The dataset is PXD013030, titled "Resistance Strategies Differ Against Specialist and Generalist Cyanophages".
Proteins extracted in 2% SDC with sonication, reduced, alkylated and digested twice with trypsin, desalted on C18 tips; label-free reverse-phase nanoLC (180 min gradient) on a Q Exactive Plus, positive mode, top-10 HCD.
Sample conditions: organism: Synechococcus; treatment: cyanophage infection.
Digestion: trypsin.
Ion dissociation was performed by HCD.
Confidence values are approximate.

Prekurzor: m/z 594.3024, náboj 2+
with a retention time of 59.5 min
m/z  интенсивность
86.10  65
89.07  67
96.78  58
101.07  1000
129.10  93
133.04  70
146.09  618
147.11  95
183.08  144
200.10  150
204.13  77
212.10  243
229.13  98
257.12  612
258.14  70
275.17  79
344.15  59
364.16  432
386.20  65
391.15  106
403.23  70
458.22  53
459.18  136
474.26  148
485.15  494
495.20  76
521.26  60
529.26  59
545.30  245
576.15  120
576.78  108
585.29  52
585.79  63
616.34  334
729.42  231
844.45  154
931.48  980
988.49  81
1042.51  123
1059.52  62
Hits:
#1 (cam)-AQSDLAAAQQK, 0.75
Measured neutral mass: 1186.590 Da
Assigned peaks:
mz,ion
86.10,imm L/I
101.07,a1
129.10,y1-H2O
147.11,y1
200.10,int AQ
229.13,a2
257.12,b2
258.14,y2-NH3
275.17,y2
344.15,b3
386.20,y3-NH3
403.23,y3
459.18,b4
474.26,y4
521.26,y10-H2O(2+)
545.30,y5
585.29,parent-H2O(2+)
585.79,parent-NH3(2+)
616.34,y6
729.42,y7
844.45,y8
931.48,y9
1042.51,y10-NH3